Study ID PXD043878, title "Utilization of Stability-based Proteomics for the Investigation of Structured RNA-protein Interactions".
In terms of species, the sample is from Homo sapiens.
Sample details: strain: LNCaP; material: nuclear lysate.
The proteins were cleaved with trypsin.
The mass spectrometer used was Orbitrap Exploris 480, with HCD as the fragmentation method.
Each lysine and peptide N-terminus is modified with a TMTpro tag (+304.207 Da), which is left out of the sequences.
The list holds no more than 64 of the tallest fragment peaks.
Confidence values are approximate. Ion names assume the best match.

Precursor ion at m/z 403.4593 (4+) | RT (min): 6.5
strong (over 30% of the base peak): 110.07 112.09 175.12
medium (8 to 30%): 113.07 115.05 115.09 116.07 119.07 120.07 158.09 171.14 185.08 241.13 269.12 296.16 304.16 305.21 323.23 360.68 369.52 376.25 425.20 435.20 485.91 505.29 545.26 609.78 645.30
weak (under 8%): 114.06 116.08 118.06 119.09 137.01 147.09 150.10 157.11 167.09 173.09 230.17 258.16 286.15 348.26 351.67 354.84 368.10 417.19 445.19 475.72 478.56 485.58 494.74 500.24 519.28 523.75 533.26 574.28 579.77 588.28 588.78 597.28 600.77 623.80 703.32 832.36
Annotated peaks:
175.12 y1
304.16 y2
435.20 y3
296.16 y4++
360.68 y5++
425.20 y6++
369.52 y8+++
376.25 b1
505.29 b2
157.11 y1-H2O
158.09 y1-NH3
286.15 y2-H2O
417.19 y3-H2O
574.28 y4-NH3
703.32 y5-NH3
351.67 y5-H2O++
832.36 y6-NH3
494.74 y7-NH3++
545.26 y8-NH3++
609.78 y9-NH3++
348.26 a1
258.16 int(TR)
112.09 Imm-R-NH3
305.21 whole tag
Proposed sequence: AETREERMER (99%)
Chemical formula: C58[13C]7H112N20[15N]2O23S
Theoretical neutral mass: 1609.8167 Da
Error: -5.3 ppm
Cleavages seen: 8 of 9
Protein's organism: Homo sapiens
Precursor neutral mass: 1609.808 Da